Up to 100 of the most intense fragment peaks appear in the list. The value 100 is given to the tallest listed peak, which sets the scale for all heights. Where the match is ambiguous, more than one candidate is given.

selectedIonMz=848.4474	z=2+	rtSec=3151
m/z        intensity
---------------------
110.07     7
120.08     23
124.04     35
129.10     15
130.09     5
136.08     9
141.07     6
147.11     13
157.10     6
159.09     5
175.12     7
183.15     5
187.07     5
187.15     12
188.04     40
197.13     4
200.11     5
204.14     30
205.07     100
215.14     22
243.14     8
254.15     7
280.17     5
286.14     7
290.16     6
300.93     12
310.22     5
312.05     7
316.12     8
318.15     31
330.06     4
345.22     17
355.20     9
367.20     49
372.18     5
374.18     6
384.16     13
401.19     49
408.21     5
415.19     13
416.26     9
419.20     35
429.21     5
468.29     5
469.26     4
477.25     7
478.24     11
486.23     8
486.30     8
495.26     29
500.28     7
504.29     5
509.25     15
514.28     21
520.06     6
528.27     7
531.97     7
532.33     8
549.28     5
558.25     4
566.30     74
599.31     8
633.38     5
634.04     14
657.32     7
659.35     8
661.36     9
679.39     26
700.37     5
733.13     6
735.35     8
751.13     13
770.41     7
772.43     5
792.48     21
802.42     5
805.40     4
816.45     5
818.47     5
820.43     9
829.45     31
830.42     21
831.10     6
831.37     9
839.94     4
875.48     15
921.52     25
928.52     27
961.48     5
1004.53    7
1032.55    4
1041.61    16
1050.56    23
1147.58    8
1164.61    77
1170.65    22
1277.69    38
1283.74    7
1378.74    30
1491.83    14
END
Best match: GM[+15.9949]LTINEELIAQYGK
Probability correct: 99%
PTMs: oxidation on M2 | Precursor mass error: +14.9 ppm | Cleavages seen: 13 of 14 | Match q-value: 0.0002 | Order not shown by the fragments: G1-M2
Peak identities: 129.10 = y1-H2O; 130.09 = y1-NH3; 136.08 = Y immonium; 141.07 = b2-CH4SO; 147.11 = y1; 187.15 = int LT-CO; 197.13 = int LT-H2O; 200.11 = int AQ; 204.14 = y2; 205.07 = b2; 215.14 = int LT; 243.14 = int EL; 254.15 = b3-CH4SO; 290.16 = a3; 318.15 = b3; 355.20 = b4-CH4SO; 367.20 = y3; 372.18 = int EEL; 401.19 = b4-H2O; 419.20 = b4; 468.29 = b5-CH4SO; 477.25 = y4-H2O; 478.24 = y4-NH3; 486.23 = int INEE; 495.26 = y4; 514.28 = b5-H2O; 549.28 = y5-NH3; 566.30 = y5; 679.39 = y6; 792.48 = y7; 816.45 = parent-CH4SO++; 921.52 = y8; 1032.55 = y9-H2O; 1050.56 = y9; 1147.58 = y10-NH3; 1164.61 = y10; 1277.69 = y11; 1378.74 = y12; 1491.83 = y13

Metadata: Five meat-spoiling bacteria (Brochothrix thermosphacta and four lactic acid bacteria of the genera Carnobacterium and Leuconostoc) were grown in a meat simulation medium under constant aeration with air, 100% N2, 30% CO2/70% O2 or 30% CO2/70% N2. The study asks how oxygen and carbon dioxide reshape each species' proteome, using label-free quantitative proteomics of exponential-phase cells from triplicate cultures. Proteins were digested with trypsin. Fragmentation by HCD; spectra measured on Q Exactive HF-X.